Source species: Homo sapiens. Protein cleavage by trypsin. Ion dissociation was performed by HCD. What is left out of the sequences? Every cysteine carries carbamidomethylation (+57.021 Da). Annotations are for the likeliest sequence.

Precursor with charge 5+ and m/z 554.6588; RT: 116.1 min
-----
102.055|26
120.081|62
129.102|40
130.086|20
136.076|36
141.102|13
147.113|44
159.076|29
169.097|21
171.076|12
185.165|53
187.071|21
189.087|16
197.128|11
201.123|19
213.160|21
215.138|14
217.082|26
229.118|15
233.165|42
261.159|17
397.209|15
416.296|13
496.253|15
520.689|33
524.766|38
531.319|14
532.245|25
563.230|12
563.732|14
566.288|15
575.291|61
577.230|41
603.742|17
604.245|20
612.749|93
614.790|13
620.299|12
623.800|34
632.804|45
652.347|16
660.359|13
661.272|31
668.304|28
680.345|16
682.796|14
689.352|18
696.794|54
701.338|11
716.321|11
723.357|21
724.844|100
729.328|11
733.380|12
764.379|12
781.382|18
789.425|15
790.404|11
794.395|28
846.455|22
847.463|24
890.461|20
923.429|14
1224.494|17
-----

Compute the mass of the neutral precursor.
The value is 2768.258 Da, the product of (m/z − 1.00728) and 5.

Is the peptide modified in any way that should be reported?
Yes, this peptide carries deamidation on N2.

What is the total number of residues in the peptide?
Length: 25 residues.

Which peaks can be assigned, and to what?
147.113: y1 +K
416.296: y3 +RL
531.319: y4 +D
660.359: y5 +E
890.461: y7 +TE
496.253: y8^2+ +T
524.766: y9^2+ +G
575.291: y10^2+ +T
632.804: y11^2+ +D
689.352: y12^2+ +L
520.689: b9^2+
577.230: b10^2+ +L
1224.494: b11 +A
612.749: b11^2+
661.272: b12^2+ +P
696.794: b13^2+ +A
129.102: y1-H2O
130.086: y1-NH3
566.288: y10-H2O^2+
623.800: y11-H2O^2+
680.345: y12-H2O^2+
764.379: y14-H2O^2+
603.742: b11-H2O^2+
604.245: b11-NH3^2+
141.102: int. AP-CO
159.076: int. TG
169.097: int. AP
187.071: int. GE
189.087: int. DT-CO
201.123: int. DL-CO
217.082: int. DT
229.118: int. DL
397.209: int. DLAP
102.055: imm. E
120.081: imm. F

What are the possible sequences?
1. DN[Deamidated]GEFSHHDLAPALDTGTTEEDRLK (prob. 99%)